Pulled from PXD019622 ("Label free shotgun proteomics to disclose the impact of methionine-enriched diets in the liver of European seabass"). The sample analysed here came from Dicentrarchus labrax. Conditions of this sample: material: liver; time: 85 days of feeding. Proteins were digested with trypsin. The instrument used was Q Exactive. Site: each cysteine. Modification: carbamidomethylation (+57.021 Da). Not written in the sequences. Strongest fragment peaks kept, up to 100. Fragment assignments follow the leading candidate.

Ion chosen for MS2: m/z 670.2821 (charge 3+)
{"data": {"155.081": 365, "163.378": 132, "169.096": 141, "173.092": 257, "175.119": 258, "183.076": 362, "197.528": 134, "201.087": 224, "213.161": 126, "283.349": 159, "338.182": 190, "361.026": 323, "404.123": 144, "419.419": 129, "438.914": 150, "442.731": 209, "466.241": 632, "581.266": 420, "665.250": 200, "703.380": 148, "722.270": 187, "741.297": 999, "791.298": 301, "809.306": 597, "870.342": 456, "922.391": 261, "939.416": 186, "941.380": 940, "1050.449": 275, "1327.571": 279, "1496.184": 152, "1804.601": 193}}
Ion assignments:
173.092 → a2
175.119 → y1
183.076 → b2-H2O
201.087 → b2
338.182 → y2
404.123 → int. CDQ
466.241 → y3
581.266 → y4
665.250 → b6-H2O
722.270 → b7-H2O
741.297 → y5
809.306 → b8-H2O
870.342 → y6
922.391 → b9-H2O
941.380 → y7
1050.449 → b10-H2O
What it could be: {"EAEESHGSLQAECDQYR": "99%"}
PTMs: only the fixed ones; Formula: C80H121N25O34S; Precursor error: +0.8 ppm; Bond coverage: 8 of 16; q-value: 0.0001; Precursor neutral mass: 2007.824 Da; Order not fixed by the main ion series: E1-A2, E3-Q10